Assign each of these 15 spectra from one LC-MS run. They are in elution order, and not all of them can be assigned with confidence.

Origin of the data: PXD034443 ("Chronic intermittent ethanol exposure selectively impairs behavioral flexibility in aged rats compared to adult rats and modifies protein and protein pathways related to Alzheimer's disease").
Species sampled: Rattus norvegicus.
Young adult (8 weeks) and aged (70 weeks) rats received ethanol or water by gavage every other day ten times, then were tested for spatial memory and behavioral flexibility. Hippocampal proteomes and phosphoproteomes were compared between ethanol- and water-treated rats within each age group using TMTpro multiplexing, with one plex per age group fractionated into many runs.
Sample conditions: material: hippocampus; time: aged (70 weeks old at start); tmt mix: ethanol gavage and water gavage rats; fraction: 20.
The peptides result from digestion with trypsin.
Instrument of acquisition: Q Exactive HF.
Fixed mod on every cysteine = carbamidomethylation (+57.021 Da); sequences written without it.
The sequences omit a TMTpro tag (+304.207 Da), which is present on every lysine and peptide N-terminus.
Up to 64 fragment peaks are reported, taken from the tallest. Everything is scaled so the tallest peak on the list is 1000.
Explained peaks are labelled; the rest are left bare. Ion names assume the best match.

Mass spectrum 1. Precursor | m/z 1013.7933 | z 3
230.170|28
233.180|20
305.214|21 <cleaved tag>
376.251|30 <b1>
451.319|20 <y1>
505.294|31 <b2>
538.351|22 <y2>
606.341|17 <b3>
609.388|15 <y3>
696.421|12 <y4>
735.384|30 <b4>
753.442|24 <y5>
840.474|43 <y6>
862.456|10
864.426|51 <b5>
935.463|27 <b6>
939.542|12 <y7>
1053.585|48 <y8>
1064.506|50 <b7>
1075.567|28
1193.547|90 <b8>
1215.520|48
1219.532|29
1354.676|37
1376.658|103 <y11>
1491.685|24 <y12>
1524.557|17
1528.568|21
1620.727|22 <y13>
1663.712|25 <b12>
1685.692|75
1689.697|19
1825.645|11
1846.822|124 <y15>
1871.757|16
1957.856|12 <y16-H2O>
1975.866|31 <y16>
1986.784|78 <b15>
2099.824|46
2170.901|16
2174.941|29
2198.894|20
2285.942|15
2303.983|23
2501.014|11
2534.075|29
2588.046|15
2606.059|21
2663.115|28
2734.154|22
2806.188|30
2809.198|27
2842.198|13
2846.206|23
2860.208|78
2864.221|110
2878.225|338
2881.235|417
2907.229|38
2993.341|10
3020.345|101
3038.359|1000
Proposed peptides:
1) AETEEAEEPEEDGEDNVSGSASK, carrying a sodium ion in place of a proton (+21.982 Da) at an undetermined site [fairly confident]

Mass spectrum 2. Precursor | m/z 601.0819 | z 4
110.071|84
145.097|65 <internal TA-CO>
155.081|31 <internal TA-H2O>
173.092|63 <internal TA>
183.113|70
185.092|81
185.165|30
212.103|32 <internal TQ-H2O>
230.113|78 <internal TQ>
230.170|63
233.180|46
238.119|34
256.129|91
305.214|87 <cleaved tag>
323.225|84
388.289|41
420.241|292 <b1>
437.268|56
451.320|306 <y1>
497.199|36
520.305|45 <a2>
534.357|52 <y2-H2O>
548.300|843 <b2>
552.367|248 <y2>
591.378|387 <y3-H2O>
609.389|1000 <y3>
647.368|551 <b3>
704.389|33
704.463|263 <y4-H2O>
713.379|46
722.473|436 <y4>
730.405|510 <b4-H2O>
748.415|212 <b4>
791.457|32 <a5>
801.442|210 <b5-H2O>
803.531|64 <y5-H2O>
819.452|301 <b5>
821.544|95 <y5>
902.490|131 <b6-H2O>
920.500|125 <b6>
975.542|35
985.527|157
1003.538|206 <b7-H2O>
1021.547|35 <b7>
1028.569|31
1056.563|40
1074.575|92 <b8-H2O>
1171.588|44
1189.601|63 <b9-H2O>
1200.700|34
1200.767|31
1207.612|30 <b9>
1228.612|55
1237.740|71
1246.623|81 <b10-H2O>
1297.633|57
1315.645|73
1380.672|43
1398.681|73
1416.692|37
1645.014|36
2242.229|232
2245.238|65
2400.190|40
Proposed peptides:
1) N(deam)QVTATTADGSTQVIGTK [confident]

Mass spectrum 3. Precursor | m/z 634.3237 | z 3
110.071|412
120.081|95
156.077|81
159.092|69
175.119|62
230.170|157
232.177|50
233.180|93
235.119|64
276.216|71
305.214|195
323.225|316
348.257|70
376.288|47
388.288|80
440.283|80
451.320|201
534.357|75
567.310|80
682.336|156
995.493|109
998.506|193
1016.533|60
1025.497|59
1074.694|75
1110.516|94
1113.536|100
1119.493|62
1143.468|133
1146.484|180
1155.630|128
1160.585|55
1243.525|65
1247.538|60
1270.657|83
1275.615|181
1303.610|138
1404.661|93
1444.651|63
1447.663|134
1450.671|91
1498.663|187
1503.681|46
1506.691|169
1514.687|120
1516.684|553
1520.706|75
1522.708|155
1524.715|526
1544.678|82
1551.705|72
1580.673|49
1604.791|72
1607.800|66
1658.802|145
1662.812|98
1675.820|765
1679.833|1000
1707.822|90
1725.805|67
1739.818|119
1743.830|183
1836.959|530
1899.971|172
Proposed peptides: no reliable match

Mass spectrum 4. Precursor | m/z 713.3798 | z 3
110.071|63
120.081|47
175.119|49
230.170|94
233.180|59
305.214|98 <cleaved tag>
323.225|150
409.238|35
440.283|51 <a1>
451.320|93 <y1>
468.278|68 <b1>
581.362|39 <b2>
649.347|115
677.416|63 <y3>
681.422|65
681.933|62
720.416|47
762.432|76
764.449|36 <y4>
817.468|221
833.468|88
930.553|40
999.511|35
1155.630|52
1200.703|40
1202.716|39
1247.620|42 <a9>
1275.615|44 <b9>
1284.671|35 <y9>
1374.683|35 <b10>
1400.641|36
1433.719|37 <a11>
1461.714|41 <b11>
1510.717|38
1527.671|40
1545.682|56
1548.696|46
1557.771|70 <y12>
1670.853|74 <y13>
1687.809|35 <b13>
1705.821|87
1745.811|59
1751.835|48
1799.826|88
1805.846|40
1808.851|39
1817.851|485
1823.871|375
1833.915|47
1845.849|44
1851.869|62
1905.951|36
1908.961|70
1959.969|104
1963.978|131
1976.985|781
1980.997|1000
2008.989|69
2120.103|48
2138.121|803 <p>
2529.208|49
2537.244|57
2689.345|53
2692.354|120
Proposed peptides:
1) YLSGEENGVVSPEK and a sodium ion in place of a proton (+21.982 Da), position not fixed by the fragments [tentative]

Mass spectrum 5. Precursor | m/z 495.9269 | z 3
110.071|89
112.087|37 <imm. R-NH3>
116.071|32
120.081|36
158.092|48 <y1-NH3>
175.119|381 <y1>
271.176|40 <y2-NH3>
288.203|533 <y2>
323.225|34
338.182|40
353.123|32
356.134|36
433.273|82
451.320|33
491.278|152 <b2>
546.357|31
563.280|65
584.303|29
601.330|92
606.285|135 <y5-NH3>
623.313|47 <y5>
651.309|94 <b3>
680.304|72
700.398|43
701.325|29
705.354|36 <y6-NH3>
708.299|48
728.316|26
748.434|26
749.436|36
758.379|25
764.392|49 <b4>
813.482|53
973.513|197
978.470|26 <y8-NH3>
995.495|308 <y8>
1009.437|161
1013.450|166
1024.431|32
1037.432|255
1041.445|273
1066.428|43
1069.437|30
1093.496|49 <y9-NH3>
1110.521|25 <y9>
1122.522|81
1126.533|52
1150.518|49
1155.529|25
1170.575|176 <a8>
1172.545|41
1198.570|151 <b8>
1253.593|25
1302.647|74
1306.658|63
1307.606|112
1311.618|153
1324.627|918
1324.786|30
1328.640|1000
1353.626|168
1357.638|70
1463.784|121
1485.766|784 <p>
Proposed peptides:
1) ADCLVPSEIR and a sodium ion in place of a proton (+21.982 Da), position not fixed by the fragments [fairly confident]

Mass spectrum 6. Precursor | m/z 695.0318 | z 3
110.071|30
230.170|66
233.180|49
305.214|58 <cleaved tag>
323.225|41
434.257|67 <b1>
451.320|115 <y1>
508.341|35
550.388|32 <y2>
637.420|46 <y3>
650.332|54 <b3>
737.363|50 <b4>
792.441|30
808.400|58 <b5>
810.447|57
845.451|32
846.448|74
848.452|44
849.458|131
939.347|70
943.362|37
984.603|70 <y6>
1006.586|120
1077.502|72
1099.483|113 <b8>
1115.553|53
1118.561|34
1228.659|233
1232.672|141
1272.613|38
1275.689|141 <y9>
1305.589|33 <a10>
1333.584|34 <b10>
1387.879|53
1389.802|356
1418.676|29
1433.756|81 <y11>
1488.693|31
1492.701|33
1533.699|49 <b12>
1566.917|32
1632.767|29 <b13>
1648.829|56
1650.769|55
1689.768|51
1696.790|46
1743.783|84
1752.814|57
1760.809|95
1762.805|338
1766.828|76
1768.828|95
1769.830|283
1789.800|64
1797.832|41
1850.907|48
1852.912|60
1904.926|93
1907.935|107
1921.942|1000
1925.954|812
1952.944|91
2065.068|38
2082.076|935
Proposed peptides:
1) ESESAPGDFSLSVK, carrying a sodium ion in place of a proton (+21.982 Da) at an undetermined site [tentative]

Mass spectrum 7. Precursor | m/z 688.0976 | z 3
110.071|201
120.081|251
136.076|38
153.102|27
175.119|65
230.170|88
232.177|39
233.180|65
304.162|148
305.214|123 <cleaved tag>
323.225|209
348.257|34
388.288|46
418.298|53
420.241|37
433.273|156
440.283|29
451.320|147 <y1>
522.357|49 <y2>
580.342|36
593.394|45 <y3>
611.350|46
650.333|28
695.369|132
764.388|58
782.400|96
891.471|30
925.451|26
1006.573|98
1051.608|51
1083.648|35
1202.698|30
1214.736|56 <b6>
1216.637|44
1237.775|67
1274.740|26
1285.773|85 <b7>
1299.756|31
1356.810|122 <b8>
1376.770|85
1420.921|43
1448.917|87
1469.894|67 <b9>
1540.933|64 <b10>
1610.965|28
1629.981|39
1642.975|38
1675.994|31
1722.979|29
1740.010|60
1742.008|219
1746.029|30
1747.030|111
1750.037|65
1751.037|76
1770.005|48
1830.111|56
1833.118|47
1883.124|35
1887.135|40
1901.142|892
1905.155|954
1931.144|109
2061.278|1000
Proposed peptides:
1) KLEAAAAALAAK with a sodium ion in place of a proton (+21.982 Da); the site is not settled [doubtful]

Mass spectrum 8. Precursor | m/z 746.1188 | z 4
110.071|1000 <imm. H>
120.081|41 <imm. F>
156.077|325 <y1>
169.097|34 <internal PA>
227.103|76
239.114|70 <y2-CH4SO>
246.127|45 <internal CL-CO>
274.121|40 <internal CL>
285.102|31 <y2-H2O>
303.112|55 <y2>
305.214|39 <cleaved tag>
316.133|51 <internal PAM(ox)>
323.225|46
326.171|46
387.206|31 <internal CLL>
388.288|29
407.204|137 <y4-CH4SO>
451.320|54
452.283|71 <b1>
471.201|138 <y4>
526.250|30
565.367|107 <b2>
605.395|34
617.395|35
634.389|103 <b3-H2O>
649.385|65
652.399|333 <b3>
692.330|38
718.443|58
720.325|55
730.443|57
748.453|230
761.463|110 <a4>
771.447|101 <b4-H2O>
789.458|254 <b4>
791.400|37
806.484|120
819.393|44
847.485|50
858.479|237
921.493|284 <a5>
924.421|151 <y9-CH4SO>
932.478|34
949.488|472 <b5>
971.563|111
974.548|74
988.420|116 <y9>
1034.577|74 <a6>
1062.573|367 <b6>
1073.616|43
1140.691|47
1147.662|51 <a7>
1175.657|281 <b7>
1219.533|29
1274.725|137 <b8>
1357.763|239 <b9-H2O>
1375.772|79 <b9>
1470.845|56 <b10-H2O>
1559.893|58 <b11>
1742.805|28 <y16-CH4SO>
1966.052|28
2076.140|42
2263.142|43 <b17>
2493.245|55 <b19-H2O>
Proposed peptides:
1) FLSHCLLVTLACHHPGDFTPAM(ox)H [confident]

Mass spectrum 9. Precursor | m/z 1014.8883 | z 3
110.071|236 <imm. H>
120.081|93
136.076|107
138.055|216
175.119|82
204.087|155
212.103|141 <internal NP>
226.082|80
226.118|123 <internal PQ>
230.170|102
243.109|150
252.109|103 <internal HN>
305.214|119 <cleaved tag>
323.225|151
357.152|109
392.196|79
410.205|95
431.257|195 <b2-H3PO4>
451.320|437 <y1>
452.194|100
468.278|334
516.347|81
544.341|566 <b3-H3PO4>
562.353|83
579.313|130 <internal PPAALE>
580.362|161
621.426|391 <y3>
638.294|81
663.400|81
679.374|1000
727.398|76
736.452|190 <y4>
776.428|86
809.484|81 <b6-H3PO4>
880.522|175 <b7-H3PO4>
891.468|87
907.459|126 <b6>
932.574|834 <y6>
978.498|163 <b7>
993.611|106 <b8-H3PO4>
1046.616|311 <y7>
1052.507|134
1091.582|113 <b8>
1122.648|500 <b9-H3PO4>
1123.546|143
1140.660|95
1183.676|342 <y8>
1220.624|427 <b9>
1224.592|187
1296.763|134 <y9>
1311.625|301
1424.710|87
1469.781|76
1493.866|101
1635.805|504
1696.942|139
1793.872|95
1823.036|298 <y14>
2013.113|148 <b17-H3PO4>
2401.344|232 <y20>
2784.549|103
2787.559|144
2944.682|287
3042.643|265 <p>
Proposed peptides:
1) GS(ph)LPPAALEPQTTVIHNPVDGIK [fairly confident]

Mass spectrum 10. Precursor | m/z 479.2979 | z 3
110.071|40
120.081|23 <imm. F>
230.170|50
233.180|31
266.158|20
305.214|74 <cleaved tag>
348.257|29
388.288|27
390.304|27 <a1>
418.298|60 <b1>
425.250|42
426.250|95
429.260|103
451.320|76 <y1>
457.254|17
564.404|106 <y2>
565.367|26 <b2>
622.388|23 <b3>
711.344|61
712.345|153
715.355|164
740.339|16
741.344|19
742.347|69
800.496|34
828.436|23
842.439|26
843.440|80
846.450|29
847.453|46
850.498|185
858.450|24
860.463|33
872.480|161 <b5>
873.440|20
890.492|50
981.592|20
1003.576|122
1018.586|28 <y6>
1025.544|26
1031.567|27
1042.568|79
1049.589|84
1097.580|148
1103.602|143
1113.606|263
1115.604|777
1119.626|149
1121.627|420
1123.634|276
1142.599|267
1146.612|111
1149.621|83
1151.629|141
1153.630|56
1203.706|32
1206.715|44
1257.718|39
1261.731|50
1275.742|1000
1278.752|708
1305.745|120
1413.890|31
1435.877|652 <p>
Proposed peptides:
1) IFGLDLK + a sodium ion in place of a proton (+21.982 Da) (site open) [tentative]

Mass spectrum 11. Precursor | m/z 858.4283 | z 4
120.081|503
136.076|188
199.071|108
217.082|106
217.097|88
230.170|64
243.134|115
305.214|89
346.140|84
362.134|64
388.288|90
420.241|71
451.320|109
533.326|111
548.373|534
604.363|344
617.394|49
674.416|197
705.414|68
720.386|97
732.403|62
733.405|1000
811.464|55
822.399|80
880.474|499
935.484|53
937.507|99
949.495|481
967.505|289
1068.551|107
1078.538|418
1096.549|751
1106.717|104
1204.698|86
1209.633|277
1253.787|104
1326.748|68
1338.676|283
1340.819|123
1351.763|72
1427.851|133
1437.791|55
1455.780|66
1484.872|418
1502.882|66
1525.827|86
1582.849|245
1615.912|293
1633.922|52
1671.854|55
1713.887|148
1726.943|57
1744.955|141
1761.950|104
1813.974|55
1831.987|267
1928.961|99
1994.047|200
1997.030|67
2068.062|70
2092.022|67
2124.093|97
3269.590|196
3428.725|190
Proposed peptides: not identified

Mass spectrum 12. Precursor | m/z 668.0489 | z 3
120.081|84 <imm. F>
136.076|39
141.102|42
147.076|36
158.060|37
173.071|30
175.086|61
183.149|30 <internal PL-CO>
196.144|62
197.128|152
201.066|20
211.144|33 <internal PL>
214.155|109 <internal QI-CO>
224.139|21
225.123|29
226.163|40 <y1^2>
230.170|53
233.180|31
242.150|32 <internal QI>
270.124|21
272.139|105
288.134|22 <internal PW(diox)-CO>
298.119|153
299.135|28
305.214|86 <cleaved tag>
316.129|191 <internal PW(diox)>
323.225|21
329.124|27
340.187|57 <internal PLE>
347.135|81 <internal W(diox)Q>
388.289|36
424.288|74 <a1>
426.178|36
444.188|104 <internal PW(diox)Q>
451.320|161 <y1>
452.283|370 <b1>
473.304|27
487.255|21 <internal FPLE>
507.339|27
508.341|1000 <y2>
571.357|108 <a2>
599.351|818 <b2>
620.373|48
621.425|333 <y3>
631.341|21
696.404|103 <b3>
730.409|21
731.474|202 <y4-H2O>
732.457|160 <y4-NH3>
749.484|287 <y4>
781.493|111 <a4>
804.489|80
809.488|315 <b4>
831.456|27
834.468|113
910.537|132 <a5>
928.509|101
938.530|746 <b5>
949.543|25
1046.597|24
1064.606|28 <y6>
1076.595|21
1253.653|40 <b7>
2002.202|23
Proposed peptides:
1) FFPLEPW(diox)QIGK [fairly confident]

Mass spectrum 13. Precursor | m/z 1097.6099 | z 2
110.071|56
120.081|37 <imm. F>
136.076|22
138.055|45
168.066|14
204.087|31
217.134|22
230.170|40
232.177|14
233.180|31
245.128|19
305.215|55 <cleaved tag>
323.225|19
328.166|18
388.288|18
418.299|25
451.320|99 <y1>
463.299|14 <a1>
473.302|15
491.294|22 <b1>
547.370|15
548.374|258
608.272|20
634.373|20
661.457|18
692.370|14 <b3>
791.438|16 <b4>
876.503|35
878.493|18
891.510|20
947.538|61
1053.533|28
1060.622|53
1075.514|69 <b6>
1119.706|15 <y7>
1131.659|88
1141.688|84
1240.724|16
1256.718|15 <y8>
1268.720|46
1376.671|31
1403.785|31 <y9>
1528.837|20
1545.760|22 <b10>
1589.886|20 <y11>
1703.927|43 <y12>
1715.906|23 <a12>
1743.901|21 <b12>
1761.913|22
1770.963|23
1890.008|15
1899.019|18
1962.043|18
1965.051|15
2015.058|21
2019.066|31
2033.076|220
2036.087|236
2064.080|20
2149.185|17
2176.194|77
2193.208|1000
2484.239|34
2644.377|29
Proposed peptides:
1) WNSVFDQLTQVVK + a sodium ion in place of a proton (+21.982 Da) (site open) [tentative]

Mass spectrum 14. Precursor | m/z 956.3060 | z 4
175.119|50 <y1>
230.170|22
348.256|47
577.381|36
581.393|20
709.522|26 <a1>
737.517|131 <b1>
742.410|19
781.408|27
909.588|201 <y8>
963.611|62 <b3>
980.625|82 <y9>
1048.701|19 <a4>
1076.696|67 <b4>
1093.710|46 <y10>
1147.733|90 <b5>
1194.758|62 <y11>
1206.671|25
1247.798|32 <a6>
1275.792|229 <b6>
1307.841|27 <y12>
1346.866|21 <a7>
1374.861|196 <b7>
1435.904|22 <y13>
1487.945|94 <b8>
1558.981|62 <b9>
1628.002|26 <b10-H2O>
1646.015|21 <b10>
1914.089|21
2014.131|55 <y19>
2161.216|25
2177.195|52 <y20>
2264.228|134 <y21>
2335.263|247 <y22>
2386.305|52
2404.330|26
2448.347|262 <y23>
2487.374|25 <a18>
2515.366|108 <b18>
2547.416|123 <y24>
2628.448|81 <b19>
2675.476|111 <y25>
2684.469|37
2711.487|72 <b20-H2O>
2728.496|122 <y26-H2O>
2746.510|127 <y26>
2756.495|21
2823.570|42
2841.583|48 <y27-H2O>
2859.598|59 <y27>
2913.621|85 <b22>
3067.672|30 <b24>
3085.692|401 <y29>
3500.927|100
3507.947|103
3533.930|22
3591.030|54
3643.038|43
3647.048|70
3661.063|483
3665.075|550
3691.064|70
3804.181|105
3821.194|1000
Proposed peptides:
1) KPEIAQVIASYTATGPEQLTLAPGQLILIR + a sodium ion in place of a proton (+21.982 Da) (site open) [fairly confident]

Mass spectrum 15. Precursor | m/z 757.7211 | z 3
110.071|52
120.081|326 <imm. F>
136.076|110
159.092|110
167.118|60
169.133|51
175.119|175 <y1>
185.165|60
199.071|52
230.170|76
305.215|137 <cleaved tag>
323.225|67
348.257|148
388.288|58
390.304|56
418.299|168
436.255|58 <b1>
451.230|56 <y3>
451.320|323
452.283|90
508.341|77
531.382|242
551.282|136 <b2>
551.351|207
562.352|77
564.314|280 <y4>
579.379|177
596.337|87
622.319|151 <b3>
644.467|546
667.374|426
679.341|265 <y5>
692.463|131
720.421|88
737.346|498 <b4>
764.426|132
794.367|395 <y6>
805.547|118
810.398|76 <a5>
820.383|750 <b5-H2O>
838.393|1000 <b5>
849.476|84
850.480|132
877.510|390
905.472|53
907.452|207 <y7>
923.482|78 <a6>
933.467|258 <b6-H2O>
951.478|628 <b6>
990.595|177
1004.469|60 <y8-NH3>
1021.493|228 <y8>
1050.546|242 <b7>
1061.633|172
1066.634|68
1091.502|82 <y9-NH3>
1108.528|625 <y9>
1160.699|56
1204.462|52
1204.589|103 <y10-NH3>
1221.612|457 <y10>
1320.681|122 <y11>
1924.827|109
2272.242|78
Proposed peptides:
1) MDADTLVLSNIDDLFER [confident]